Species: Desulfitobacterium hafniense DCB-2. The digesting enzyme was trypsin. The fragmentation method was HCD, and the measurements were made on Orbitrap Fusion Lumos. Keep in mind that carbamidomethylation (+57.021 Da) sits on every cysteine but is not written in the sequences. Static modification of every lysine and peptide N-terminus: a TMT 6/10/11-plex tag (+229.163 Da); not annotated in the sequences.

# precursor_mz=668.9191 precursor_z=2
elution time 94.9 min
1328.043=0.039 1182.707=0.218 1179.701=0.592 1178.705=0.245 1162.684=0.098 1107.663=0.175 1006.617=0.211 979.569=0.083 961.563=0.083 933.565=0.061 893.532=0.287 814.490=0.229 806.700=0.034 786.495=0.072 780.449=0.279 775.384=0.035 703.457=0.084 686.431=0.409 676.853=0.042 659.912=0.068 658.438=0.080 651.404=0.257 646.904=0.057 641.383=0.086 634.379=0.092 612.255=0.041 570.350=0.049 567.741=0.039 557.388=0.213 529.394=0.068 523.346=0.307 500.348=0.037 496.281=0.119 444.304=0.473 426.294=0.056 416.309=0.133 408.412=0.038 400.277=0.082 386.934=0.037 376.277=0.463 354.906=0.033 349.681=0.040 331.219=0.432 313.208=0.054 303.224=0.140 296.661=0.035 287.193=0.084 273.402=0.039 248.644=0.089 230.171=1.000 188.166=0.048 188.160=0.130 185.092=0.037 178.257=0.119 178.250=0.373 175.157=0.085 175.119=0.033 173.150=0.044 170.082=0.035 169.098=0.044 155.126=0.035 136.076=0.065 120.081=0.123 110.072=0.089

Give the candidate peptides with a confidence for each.
TLLEQFK (confidence 0.99)

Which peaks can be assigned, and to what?
* 120.081 = imm F
* 230.171 = intact tag
* 303.224 = a(1)
* 331.219 = b(1)
* 376.277 = y(1)
* 416.309 = a(2)
* 426.294 = b(2)-H2O
* 444.304 = b(2)
* 523.346 = y(2)
* 529.394 = a(3)
* 557.388 = b(3)
* 634.379 = y(3)-NH3
* 651.404 = y(3)
* 658.438 = a(4)
* 659.912 = precursor-H2O(2+)
* 686.431 = b(4)
* 780.449 = y(4)
* 786.495 = a(5)
* 814.490 = b(5)
* 893.532 = y(5)
* 933.565 = a(6)
* 961.563 = b(6)
* 1006.617 = y(6)

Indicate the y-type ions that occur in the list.
y1, y2, y3, y4, y5 and y6.

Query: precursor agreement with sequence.
With a calculated m/z of 668.9157, the error comes to +5.1 ppm.

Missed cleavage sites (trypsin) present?
There are none.